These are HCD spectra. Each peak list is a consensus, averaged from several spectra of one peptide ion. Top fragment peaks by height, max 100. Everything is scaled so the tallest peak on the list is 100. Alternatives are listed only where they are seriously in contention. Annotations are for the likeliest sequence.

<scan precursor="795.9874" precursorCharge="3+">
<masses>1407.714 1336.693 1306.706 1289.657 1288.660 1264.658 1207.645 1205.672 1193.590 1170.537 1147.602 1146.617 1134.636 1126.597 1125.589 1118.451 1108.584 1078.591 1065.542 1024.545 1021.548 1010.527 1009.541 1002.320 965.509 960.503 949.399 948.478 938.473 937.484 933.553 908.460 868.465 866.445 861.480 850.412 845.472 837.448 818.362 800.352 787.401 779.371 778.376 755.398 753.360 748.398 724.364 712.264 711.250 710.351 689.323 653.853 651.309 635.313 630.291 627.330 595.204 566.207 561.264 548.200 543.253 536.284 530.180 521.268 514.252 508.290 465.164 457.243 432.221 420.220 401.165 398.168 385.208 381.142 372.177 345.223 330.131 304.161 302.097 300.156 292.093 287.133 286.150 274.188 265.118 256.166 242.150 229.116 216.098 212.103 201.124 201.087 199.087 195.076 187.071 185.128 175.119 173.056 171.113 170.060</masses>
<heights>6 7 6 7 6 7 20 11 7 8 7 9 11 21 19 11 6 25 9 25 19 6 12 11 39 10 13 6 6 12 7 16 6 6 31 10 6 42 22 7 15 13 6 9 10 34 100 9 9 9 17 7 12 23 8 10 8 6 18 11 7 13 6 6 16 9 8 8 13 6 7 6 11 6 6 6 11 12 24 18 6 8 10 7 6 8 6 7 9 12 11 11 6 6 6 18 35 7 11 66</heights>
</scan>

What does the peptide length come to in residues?
It has 20 residues.

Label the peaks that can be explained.
175.119 (y1 +R), 304.161 (y2 +E), 432.221 (y3 +Q), 561.264 (y4 +E), 689.323 (y5 +Q), 818.362 (y6 +E), 949.399 (y7 +M), 171.113 (b2 +IG), 300.156 (b3 +E), 536.284 (b5 +VH), 651.309 (b6 +D), 779.371 (b8 +GA), 850.412 (b9 +A), 286.150 (y2-H2O), 287.133 (y2-NH3), 543.253 (y4-H2O), 800.352 (y6-H2O), 1118.451 (y8-NH3), 508.290 (a5)

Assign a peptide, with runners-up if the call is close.
1) IGEVHDGAATM(ox)DWMEQEQER plus a potassium ion in place of a proton (+37.956 Da), site not determined - good, 95%

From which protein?
Elongation factor G (fusA, P0A6M8), residues 40 to 59.

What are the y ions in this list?
y1, y2, y3, y4, y5, y6 and y7.